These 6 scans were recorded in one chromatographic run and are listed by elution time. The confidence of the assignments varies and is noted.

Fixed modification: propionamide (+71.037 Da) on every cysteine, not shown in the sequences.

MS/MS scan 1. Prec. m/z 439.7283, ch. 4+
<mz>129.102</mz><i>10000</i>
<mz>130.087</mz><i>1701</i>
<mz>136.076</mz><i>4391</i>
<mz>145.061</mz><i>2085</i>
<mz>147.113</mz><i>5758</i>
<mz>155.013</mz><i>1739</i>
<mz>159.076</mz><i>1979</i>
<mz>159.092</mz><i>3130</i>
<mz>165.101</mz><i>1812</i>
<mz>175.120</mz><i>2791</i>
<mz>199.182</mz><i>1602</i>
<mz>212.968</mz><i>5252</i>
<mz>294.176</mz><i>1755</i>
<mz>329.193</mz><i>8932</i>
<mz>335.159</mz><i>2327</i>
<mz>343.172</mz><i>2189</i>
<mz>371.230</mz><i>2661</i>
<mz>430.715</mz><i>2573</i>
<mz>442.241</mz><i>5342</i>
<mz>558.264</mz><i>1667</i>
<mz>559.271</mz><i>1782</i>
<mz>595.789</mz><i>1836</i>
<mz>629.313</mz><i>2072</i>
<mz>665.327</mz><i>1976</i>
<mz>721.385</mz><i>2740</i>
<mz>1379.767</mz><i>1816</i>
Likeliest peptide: not identified
Measured neutral mass: 1754.884 Da

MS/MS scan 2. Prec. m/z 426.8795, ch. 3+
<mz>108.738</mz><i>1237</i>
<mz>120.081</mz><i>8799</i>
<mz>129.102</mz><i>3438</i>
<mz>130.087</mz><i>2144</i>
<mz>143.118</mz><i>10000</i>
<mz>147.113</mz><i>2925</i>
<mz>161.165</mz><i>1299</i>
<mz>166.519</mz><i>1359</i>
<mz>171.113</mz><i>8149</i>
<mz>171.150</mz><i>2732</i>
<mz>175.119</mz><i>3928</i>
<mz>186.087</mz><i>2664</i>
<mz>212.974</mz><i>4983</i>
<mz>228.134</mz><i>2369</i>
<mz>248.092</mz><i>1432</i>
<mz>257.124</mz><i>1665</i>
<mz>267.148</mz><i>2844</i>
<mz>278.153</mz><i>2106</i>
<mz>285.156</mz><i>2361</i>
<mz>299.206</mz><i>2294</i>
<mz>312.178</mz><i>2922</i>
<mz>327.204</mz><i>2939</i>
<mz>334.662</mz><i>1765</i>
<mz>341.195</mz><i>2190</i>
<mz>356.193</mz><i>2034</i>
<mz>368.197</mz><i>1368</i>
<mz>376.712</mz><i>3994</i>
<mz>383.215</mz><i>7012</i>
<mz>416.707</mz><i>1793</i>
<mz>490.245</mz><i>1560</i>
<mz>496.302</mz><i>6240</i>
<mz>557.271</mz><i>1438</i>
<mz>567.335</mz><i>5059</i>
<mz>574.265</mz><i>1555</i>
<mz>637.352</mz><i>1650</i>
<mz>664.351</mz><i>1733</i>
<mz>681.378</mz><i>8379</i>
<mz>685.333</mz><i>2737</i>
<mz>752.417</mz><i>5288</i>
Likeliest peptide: not identified
Measured neutral mass: 1277.617 Da

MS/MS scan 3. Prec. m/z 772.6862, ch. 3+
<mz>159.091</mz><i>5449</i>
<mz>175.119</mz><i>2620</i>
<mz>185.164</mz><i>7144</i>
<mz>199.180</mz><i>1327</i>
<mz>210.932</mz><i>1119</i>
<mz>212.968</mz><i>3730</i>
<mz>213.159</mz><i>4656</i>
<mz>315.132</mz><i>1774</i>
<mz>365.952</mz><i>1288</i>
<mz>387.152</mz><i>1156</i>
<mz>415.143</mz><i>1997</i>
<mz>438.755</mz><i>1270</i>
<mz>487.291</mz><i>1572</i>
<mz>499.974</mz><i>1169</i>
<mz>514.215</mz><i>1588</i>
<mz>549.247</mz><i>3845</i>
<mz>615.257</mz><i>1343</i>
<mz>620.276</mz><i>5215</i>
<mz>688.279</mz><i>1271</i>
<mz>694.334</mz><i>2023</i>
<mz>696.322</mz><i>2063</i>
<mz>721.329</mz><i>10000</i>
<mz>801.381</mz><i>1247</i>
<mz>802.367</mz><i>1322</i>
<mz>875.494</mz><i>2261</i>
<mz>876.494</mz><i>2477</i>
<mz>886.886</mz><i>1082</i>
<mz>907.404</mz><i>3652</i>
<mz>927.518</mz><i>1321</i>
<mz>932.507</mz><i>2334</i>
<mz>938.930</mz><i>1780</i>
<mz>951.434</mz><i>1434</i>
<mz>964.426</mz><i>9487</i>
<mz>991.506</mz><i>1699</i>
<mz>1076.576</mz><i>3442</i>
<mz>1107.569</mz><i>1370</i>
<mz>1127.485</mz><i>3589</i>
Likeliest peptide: no peptide assigned
Measured neutral mass: 2315.037 Da

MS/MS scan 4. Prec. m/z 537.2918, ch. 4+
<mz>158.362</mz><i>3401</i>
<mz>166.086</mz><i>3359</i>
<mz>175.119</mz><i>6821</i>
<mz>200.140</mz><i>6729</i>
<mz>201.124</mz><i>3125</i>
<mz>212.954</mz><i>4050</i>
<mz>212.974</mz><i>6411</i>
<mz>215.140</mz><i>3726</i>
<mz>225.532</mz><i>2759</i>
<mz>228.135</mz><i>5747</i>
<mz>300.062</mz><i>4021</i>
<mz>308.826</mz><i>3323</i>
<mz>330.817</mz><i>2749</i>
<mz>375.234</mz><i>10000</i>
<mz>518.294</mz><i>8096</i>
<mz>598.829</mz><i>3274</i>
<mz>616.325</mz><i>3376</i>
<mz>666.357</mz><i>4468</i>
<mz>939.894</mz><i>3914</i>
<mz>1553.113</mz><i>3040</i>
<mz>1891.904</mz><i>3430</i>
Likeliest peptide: no confident match
Measured neutral mass: 2145.138 Da

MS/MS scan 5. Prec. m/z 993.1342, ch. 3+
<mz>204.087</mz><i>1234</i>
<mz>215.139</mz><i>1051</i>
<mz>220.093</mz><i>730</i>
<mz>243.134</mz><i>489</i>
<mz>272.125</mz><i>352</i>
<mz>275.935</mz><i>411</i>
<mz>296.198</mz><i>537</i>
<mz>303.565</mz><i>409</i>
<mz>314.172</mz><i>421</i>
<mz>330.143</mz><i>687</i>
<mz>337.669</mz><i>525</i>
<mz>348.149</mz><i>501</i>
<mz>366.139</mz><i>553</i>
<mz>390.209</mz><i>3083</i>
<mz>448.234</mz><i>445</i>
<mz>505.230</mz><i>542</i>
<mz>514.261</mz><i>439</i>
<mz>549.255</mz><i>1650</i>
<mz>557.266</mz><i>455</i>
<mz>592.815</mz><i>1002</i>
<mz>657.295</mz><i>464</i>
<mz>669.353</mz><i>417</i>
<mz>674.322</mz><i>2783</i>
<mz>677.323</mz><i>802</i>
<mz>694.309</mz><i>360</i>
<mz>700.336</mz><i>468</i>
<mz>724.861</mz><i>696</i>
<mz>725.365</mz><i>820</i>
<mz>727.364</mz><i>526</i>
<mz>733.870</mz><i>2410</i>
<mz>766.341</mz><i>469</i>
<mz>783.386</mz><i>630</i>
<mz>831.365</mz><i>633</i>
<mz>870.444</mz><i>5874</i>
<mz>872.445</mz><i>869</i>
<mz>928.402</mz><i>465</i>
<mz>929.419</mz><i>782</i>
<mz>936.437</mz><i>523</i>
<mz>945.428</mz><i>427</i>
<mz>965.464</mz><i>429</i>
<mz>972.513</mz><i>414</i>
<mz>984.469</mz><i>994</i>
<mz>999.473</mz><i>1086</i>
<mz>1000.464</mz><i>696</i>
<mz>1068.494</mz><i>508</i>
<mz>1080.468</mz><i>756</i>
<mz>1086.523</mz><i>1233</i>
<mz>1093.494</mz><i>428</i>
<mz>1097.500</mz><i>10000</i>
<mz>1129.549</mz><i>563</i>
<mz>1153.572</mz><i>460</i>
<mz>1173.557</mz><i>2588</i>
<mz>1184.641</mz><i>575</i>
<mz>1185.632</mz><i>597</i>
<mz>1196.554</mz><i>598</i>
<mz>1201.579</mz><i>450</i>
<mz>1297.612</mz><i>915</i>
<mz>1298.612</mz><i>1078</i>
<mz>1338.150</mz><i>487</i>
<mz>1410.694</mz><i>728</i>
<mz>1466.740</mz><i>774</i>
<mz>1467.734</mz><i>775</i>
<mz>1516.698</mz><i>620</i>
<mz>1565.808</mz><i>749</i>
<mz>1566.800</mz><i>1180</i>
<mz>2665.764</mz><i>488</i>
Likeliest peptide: no confident match
Measured neutral mass: 2976.381 Da
Several fragments fit a peptide of similar m/z: EIAEAYLGHPVTNAVITVPAYFNDSQR/3 at m/z 992.50, with 243.13 [b2], 314.17 [b3], 390.21 [y3], 1097.50 [y9], 1297.61 [y11], 1410.69 [y12]

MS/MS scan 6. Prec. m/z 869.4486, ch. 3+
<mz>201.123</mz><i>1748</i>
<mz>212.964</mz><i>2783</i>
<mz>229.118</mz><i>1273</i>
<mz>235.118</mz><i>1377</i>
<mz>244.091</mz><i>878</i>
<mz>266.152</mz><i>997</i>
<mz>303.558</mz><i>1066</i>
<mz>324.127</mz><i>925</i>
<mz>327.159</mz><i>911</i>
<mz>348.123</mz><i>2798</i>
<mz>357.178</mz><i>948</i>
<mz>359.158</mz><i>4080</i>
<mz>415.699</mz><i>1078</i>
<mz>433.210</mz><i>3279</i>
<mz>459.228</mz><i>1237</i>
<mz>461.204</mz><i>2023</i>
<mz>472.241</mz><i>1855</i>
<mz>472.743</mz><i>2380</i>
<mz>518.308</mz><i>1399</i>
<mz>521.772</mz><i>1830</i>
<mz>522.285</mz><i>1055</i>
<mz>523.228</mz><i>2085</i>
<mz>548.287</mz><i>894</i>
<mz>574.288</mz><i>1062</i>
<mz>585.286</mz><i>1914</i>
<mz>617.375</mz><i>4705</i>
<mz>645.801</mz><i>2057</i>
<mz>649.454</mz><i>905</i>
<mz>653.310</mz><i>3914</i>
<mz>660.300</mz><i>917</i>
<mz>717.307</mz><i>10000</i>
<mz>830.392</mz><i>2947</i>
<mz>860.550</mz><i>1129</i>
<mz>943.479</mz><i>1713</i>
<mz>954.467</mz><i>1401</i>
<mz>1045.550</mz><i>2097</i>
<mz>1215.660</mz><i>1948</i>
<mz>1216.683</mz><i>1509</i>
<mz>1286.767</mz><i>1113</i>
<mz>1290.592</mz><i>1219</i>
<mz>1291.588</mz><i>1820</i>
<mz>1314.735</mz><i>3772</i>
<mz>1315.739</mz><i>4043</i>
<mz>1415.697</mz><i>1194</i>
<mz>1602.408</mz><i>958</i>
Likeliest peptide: no confident match
Measured neutral mass: 2605.324 Da

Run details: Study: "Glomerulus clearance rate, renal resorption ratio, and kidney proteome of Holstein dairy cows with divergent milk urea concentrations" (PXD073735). Taxonomy: Bos taurus. Conditions of this sample: strain: German Holstein; material: kidney cortex and medulla; medium: total mixed ration, 15% crude protein. Protein digestion was performed with trypsin. Measurements were performed with Q Exactive HF as the instrument.